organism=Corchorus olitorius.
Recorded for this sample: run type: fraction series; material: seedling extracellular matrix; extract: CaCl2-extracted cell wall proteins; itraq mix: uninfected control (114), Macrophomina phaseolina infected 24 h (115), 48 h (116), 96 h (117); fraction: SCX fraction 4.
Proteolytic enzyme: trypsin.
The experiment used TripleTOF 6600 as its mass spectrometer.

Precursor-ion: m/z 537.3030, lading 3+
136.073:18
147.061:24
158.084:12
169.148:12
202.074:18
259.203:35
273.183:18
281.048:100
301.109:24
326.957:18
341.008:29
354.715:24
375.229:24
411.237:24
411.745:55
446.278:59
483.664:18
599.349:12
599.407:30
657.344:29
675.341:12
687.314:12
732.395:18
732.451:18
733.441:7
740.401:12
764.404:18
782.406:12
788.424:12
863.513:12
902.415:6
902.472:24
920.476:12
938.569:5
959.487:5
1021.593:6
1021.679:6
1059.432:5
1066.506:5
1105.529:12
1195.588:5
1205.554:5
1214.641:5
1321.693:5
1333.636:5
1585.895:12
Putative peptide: (+144.10)-K(+144.10)QYNLNDAISR
Estimated confidence: 99%
Alternative assignments: n/a
PTMs: an iTRAQ 4-plex tag on the N-terminus and an iTRAQ 4-plex tag on K1 | Elemental formula: C64[13C]6H116N20[15N]2O21 | Calculated monoisotopic mass: 1608.8827 Da | Matched intensity: 33% | Cleavages seen: 6 of 10 | Protein: Cupredoxin (COLO4_17996, A0A1R3JAZ2) | Position in protein: 185-195 | Residues the ladder does not order: K1-Q2, N6-D7, I9-R11
Identified fragments: y3 +ISR = 375.229, y4 +A = 446.278, y6 +ND = 675.341, y7 +L = 788.424, y8 +N = 902.472, b2(2+) +(+144.10)-K(+144.10)Q = 273.183, b3(2+) +Y = 354.715, b4(2+) +N = 411.745, y6-18 = 657.344, imm. Y = 136.073